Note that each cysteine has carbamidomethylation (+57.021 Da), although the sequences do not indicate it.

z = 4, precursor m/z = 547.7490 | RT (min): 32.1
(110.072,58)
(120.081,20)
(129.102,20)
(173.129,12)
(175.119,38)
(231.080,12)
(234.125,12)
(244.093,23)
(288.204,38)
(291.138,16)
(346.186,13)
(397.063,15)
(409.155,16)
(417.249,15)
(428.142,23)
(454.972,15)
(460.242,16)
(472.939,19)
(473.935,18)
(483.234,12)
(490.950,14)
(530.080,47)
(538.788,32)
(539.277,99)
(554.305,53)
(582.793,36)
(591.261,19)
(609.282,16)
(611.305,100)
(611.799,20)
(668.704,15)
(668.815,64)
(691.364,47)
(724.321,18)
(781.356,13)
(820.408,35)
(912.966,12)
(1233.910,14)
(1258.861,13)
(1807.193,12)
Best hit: NFM(+15.99)TVDQDGSGTVEHHELR (very strong, 99%)
Modified residues: oxidation on M3 | Bond coverage: 12 of 18 | Protein match: Grancalcin (GCA, P28676) | Location: 127-145 | Order taken from the database: N1-M3, T4-Q7, G11-T12
Fragment matches:
175.12 → y1
288.20 → y2
417.25 → y3
554.31 → y4
691.36 → y5
346.19 → y5²⁺
820.41 → y6
460.24 → y7²⁺
539.28 → y9²⁺
582.79 → y10²⁺
611.31 → y11²⁺
668.82 → y12²⁺
409.16 → b3
781.36 → y14-H2O²⁺
234.13 → a2
244.09 → internal-DQ
110.07 → imm(H)
120.08 → imm(F)

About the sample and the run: Organism(s): Homo sapiens. The experiment used HCD for fragmentation.